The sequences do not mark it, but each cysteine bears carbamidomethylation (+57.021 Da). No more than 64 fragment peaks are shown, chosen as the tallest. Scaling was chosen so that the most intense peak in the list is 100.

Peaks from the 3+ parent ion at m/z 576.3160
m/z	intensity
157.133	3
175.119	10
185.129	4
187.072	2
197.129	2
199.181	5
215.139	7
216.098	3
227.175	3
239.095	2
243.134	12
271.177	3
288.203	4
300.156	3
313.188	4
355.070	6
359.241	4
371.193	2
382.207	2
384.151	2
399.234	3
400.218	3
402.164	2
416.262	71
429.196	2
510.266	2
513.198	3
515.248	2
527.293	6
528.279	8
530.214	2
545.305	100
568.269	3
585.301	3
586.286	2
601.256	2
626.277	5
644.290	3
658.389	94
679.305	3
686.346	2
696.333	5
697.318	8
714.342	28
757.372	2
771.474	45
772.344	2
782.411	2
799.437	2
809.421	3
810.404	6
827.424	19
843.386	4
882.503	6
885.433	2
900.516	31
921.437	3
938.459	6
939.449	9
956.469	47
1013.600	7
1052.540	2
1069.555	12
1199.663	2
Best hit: LAQSQGEIEIIEGALR
P(correct): 99%
Precursor error: +0.0 ppm; Share of listed intensity explained: 92%; Bonds covered: 14 of 15; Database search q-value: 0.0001; Source protein: Valine--tRNA ligase (LOC113491923, A0A7E5V9I1); Protein's organism: Trichoplusia ni; Measured neutral mass: 1725.926 Da; Order not fixed by the main ion series: L1-A2
Fragment assignments: 157.13 a_2; 175.12 y_1; 185.13 b_2; 187.07 internal-GE; 199.18 internal-II-CO; 215.14 internal-EI-CO; 216.10 internal-QS; 227.18 internal-II; 243.13 internal-EI; 271.18 y_2-NH3; 288.20 y_2; 300.16 internal-GEI; 313.19 b_3; 359.24 y_3; 371.19 internal-IEGA; 382.21 b_4-H2O; 399.23 y_4-NH3; 400.22 b_4; 402.16 internal-SQGE; 416.26 y_4; 429.20 internal-GEIE; 510.27 b_5-H2O; 527.29 y_5-H2O; 528.28 b_5; 545.31 y_5; 568.27 b_6-NH3; 585.30 b_6; 658.39 y_6; 686.35 a_7; 696.33 b_7-H2O; 697.32 b_7-NH3; 714.34 b_7; 771.47 y_7; 799.44 a_8; 809.42 b_8-H2O; 810.40 b_8-NH3; 827.42 b_8; 882.50 y_8-H2O; 900.52 y_8; 938.46 b_9-H2O; 939.45 b_9-NH3; 956.47 b_9; 1013.60 y_9; 1069.56 b_10; 1199.66 y_11

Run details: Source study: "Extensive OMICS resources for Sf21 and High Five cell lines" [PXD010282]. The study covers Spodoptera frugiperda and Trichoplusia ni. The sample: strain: High Five; material: cells; extract: tryptic peptides, high pH reversed-phase prefractionated; method: MaxQuant Andromeda peak list, HCD FTMS. The proteins underwent trypsin digestion. Multiply charged fragments may be listed at their singly charged m/z, since the data were charge-deconvoluted.